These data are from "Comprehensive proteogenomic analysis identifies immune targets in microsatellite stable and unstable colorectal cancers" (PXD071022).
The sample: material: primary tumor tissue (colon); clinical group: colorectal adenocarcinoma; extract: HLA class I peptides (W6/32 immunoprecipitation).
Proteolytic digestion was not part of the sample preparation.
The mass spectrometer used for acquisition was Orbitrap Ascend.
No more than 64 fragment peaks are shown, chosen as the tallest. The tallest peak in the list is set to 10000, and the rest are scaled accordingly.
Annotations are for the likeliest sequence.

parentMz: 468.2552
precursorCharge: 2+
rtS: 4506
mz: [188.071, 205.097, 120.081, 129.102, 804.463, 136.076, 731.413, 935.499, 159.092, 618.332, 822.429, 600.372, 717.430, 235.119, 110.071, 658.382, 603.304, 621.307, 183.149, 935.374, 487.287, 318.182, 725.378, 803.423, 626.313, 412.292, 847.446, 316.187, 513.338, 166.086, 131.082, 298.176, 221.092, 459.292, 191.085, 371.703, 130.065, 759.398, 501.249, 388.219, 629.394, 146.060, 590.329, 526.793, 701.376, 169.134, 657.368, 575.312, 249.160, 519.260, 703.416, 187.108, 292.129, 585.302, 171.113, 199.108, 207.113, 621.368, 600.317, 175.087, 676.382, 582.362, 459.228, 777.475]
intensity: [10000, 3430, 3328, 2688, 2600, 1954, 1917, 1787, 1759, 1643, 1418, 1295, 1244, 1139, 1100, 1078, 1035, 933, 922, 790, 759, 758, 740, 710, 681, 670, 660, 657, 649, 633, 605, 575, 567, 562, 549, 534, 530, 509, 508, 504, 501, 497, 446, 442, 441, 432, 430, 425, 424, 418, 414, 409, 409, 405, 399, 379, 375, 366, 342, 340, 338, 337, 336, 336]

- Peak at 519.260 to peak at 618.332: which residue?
  The observed gap, 99.072, agrees with the residue mass of valine (V), 99.068.

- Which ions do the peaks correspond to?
  y1 (205.097) | y2 (318.182) | y6 (717.430) | y7 (804.463) | b5 (519.260) | b6 (618.332) | b7 (731.413) | b5-H2O (501.249) | b6-H2O (600.317) | a2 (191.085) | a7 (703.416) | parent (935.499) | int STKA (388.219) | int KAVL (412.292) | Imm-W (159.092)

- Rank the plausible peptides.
  MSTKAVLW, 98%